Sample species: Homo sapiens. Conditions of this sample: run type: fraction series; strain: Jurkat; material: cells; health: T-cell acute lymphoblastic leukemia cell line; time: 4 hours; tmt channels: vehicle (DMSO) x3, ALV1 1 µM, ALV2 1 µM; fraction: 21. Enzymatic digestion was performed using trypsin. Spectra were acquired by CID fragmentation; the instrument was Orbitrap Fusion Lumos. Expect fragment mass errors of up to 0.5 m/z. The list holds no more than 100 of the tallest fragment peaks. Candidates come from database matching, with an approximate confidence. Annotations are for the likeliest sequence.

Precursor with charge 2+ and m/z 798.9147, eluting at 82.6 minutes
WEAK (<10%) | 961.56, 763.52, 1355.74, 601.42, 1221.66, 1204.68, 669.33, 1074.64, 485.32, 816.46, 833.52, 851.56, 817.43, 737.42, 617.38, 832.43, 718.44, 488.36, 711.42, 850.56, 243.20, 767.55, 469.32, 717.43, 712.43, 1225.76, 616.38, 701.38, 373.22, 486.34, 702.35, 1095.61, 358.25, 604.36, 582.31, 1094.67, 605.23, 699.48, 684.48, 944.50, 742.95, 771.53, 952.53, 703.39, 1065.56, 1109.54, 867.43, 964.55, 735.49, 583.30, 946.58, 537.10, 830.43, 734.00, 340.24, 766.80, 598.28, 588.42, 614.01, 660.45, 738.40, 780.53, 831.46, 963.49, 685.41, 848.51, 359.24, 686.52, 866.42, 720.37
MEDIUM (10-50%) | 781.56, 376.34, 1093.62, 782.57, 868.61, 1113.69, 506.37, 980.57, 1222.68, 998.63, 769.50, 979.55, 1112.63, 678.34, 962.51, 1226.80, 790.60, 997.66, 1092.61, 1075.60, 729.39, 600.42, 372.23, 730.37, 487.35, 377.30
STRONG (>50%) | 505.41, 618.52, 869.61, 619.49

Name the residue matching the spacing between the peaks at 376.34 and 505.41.
Gap: 129.07 | Match: glutamate (E) | Residue mass: 129.04

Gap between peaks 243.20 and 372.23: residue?
The difference is 129.03, which corresponds to glutamate (E), residue mass 129.04.

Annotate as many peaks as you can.
y_1 +K[TMT6plex]	376.34
y_2 +E	505.41
y_3 +I	618.52
y_4 +Y	781.56
y_5 +S	868.61
y_6 +E	997.66
y_7 +D	1112.63
y_8 +L	1225.76
y_9++ +E	678.34
b_2 +LE	243.20
b_3 +E	372.23
b_4 +L	485.32
b_5 +D	600.42
b_6 +E	729.39
b_7 +S	816.46
b_8 +Y	979.55
b_9 +I	1092.61
b_10 +E	1221.66
y_2-H2O	487.35
y_4-H2O	763.52
y_5-H2O	850.56
y_5-NH3	851.56
y_6-NH3	980.57
y_7-NH3	1095.61
b_5-H2O	582.31
b_6-H2O	711.42
b_8-H2O	961.56
b_8-NH3	962.51
b_9-H2O	1074.64
b_9-NH3	1075.60
a_6	701.38
b_3 iso1	373.22
y_1 iso1	377.30
y_2 iso1	506.37
b_8-NH3 iso1	963.49

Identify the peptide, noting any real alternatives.
LEELDESYIEK[TMT6plex]
How sure: 0.99

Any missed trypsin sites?
No, none.